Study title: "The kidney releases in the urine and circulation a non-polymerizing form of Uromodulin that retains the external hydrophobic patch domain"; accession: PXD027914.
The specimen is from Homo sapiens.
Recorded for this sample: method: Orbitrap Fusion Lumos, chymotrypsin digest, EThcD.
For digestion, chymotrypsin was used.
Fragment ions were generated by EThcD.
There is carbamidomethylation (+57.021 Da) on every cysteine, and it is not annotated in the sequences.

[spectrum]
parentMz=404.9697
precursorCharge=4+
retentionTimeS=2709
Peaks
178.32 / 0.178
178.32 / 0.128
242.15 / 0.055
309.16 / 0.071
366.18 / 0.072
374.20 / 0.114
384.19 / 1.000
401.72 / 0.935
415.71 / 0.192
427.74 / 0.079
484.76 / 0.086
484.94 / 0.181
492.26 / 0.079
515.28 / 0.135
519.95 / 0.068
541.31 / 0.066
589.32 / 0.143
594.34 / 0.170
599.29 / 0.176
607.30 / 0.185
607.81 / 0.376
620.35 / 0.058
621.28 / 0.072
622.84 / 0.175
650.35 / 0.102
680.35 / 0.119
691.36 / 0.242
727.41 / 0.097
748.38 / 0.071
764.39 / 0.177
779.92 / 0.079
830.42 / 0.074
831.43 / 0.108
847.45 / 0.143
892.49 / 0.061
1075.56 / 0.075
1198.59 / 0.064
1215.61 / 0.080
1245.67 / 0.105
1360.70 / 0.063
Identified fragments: 242.15 = b3, 374.20 = c4, 427.74 = z7++, 484.76 = z8++, 484.94 = c13+++, 515.28 = c9++, 541.31 = z9++, 589.32 = z5, 620.35 = c11++, 622.84 = z10++, 650.35 = c6, 680.35 = z11++, 764.39 = c7, 892.49 = c8, 1245.67 = z10+H, 1360.70 = z11+H
Call: AAVDYINKHLPRGY, confident, 99%
Chemical formula: C74H113N21O20
Precursor error: +1.6 ppm
Cleavages seen: 9 of 13
From protein: Alpha-2-HS-glycoprotein (AHSG, P12763)
Location: 43-56
Organism: Bos taurus
Precursor neutral mass: 1615.850 Da